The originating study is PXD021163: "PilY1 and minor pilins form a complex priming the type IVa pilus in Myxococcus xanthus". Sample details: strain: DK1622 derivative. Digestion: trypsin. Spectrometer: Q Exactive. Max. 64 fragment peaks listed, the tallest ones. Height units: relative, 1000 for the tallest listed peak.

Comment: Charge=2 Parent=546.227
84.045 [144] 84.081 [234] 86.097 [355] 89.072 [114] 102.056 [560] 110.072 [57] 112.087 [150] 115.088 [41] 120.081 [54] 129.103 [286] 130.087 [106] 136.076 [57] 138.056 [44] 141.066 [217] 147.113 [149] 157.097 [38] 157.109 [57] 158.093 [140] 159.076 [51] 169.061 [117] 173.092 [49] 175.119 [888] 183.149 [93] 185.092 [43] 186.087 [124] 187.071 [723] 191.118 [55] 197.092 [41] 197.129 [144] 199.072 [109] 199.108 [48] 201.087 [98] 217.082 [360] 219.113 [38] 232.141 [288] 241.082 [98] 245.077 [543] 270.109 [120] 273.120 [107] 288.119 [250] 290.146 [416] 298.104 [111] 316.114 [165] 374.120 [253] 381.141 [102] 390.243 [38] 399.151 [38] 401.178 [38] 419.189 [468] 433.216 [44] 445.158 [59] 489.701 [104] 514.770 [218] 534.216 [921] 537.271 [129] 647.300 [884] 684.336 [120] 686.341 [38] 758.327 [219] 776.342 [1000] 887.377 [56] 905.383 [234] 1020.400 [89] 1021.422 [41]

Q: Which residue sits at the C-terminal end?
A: Arginine, R.

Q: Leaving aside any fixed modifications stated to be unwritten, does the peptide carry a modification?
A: Yes. Mods: deamidation on N2.

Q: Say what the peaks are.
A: 776.342 y6+, 534.216 y4+, 175.119 y1+, 647.300 y5+, 187.071 b2+, 102.056 imm E, 245.077 int. N[Deamidated]E, 419.189 y3+, 290.146 y2+, 217.082 int. N[Deamidated]E-CO, 86.097 imm L/I, 374.120 int. N[Deamidated]EE, 288.119 a3+, 905.383 y7+, 758.327 y6-H2O+, 316.114 b3+, 112.087 imm R-NH3, 84.045 imm E-H2O, 158.093 y1-NH3+, 169.061 b2-H2O+, 298.104 b3-H2O+, 273.120 y2-NH3+, 445.158 b4+, 157.109 y1-H2O+, 887.377 y7-H2O+, 159.076 a2+, 401.178 y3-H2O+

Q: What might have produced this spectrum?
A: AN[Deamidated]EEIDEDR
Confidence in the match: 99%
Close rivals: none in contention